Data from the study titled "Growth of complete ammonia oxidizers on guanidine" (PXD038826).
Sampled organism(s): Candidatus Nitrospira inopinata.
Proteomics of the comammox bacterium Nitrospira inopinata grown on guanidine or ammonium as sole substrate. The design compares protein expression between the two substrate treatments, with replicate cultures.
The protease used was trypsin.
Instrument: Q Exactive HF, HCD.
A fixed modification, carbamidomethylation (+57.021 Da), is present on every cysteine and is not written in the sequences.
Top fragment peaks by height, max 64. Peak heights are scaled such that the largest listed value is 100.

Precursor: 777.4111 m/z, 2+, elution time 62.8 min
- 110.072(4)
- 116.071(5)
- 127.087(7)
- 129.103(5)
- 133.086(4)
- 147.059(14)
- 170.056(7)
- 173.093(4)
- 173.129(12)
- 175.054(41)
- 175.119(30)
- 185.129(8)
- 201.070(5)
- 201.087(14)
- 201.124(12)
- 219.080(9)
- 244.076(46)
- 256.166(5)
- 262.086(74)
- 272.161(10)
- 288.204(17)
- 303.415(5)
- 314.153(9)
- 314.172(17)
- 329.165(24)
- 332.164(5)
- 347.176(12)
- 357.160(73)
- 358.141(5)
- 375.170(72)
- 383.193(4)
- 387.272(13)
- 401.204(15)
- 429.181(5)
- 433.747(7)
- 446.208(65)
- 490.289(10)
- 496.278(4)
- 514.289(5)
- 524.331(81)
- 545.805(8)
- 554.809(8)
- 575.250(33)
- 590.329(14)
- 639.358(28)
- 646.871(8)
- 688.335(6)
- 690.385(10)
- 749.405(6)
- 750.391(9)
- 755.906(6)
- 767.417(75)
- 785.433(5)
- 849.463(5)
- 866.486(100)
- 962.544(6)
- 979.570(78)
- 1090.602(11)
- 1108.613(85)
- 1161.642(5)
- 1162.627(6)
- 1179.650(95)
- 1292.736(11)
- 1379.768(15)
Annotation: 175.119: y1 | 288.204: y2 | 387.272: y3 | 524.331: y4 | 639.358: y5 | 767.417: y6 | 866.486: y7 | 433.747: y7²⁺ | 979.570: y8 | 490.289: y8²⁺ | 1108.613: y9 | 554.809: y9²⁺ | 1179.650: y10 | 590.329: y10²⁺ | 1292.736: y11 | 646.871: y11²⁺ | 1379.768: y12 | 690.385: y12²⁺ | 175.054: b1 | 262.086: b2 | 375.170: b3 | 446.208: b4 | 575.250: b5 | 688.335: b6 | 749.405: y6-H2O | 750.391: y6-NH3 | 849.463: y7-NH3 | 962.544: y8-NH3 | 1090.602: y9-H2O | 545.805: y9-H2O²⁺ | 1161.642: y10-H2O | 1162.627: y10-NH3 | 244.076: b2-H2O | 357.160: b3-H2O | 147.059: a1 | 347.176: a3 | 173.093: internal AE-CO | 173.129: internal SL-CO | 185.129: internal LA | 201.087: internal AE | 201.124: internal SL | 272.161: internal SLA | 314.172: internal LAE | 401.204: internal SLAE | 110.072: immonium H
Top hit: (carb)-MSLAELVQDHVLR
Match confidence: 90%
Modified residues: carbamylation on the N-terminus
Calculated monoisotopic mass: 1552.8032 Da
Precursor error: +2.9 ppm
Intensity explained: 91%
Bonds covered: 12 of 12
Protein: Zinc metalloprotease (NITINOP_0671, A0A0S4KR53)
Stretches of unproven order: none